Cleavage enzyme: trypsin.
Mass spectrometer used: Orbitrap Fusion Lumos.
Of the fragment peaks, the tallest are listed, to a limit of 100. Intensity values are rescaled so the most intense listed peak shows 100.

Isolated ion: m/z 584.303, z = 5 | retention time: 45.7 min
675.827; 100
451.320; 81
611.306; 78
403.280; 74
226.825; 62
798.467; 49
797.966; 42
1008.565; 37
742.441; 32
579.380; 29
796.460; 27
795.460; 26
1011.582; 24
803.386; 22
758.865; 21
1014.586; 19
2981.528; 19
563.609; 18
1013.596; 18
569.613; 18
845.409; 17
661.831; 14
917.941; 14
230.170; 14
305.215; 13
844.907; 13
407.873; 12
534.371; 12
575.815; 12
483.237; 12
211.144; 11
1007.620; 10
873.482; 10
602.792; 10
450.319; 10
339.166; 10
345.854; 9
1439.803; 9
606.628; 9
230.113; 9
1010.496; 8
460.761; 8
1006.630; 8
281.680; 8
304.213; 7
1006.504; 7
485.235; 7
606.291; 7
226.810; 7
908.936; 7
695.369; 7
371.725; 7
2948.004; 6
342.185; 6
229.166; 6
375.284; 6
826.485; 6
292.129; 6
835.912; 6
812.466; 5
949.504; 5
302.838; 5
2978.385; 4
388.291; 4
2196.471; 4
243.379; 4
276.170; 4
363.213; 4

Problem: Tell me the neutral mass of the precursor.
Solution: Using (m/z − 1.00728) × 5, the mass is 2916.479 Da.

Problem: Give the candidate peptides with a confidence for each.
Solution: [TMTpro]-RHGHNEADEPSATQPLMYQK[TMTpro]
Confidence in the match: almost certain, 99%

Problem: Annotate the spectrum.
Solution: 211.144 is PL internal | 230.113 is TQ internal | 281.680 is y2-NH3^2+ | 292.129 is YQ internal | 302.838 is b5^3+ | 305.215 is tag ion | 342.185 is PLM internal | 345.854 is b6^3+ | 363.213 is y3-NH3^2+ | 371.725 is y3^2+ | 407.873 is b8^3+ | 451.320 is y1 | 483.237 is b10^3+ | 485.235 is PSATQ internal | 569.613 is b13^3+ | 579.380 is y2 | 602.792 is b8-NH3^2+ | 611.306 is b8^2+ | 675.827 is b9^2+ | 742.441 is y3 | 758.865 is b11-H2O^2+ | 803.386 is b12^2+ | 844.907 is b13-H2O^2+ | 845.409 is b13-H2O^2+ isotope | 873.482 is y4 | 908.936 is b14-H2O^2+ | 917.941 is b14^2+ | 1006.504 is y15^2+

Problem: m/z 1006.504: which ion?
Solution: The ion observed at m/z 1006.504 is y15^2+. It represents the last 15 residues (EADEPSATQPLMYQK), charge 2+.

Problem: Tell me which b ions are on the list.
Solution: b5, b6, b8, b9, b10, b12, b13 and b14.

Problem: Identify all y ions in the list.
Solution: y1, y2, y3, y4 and y15.

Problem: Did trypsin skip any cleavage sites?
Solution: 1; cleavage was missed after R1.